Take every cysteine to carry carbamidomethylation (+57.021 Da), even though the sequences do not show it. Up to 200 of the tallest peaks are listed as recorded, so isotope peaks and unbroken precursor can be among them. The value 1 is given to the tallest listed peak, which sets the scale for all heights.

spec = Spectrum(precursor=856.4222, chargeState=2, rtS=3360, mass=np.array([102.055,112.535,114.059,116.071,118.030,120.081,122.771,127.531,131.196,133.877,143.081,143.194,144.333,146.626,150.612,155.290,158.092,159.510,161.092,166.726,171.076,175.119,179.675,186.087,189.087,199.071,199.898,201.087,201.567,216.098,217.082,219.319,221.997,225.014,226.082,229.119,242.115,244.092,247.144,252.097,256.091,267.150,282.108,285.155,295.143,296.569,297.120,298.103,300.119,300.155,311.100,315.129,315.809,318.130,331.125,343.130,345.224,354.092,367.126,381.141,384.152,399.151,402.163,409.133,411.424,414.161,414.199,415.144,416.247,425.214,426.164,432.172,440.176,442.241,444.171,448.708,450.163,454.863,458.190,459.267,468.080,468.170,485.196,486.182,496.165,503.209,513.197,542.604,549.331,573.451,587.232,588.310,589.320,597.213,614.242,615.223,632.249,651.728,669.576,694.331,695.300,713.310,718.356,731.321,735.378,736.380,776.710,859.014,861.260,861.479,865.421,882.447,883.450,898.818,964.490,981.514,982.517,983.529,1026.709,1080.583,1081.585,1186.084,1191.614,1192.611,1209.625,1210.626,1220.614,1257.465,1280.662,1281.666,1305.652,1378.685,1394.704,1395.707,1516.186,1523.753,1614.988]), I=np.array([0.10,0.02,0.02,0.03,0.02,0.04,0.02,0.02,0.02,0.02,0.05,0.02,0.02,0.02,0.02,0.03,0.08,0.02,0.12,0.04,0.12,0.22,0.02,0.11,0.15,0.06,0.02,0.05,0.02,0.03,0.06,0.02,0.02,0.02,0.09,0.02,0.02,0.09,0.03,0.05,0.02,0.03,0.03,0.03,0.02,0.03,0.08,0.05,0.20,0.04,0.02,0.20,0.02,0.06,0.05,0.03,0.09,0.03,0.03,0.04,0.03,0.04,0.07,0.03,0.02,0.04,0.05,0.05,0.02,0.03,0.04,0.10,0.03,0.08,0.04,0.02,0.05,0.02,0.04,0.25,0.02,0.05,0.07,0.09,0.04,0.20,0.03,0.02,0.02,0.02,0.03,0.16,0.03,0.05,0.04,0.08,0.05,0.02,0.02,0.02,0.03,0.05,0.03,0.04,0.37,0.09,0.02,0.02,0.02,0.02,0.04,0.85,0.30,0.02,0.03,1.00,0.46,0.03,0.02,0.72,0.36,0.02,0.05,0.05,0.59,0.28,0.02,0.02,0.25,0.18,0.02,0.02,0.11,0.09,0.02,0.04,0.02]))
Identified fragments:
175.119,y1 +R
345.224,y3 +GL
459.267,y4 +N
588.310,y5 +E
735.378,y6 +F
882.447,y7 +F
981.514,y8 +V
1080.583,y9 +V
1209.625,y10 +E
1280.662,y11 +A
1394.704,y12 +N
1523.753,y13 +E
189.087,b2 +TS
318.130,b3 +E
432.172,b4 +N
503.209,b5 +A
632.249,b6 +E
731.321,b7 +V
158.092,y1-NH3
442.241,y4-NH3
718.356,y6-NH3
865.421,y7-NH3
964.490,y8-NH3
1191.614,y10-H2O
171.076,b2-H2O
300.119,b3-H2O
414.161,b4-H2O
415.144,b4-NH3
485.196,b5-H2O
486.182,b5-NH3
614.242,b6-H2O
615.223,b6-NH3
713.310,b7-H2O
161.092,a2
186.087,int(NA)
199.071,int(SE-H2O)
201.087,int(AE)
216.098,int(EN-CO)
217.082,int(SE)
226.082,int(EN-H2O)
229.119,int(EV)
244.092,int(EN)
247.144,int(VF)
267.150,int(FF-CO)
285.155,int(NGL)
295.143,int(FF)
297.120,int(ENA-H2O)
300.155,int(AEV)
315.129,int(ENA)
331.125,int(SEN)
402.163,int(SENA)
414.199,int(NAEV)
444.171,int(ENAE)
102.055,imm E
120.081,imm F
736.380,y6+i
883.450,y7+i
982.517,y8+i
983.529,y8+2i
1081.585,y9+i
1192.611,y10-H2O+i
1210.626,y10+i
1281.666,y11+i
1395.707,y12+i
Sequences that fit:
1. TSENAEVVFFENGLR (firm, 99%)
Modifications: none
Monoisotopic mass: 1710.8213 Da
Precursor error: +5.0 ppm
Protein: Obscurin (OBSCN, Q5VST9)
Residues: 4382-4396
Species: Homo sapiens

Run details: The sample material stems from Homo sapiens. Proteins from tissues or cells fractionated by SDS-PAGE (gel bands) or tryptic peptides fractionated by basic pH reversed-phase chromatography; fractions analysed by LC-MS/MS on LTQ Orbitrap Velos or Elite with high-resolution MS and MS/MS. Conditions of this sample: clinical group: histologically normal; time: adult; material: heart; extract: basic reversed-phase peptide fractionation; method: basic reversed-phase fractionation, LTQ Orbitrap Velos; fraction: 02. Fragmentation method: HCD.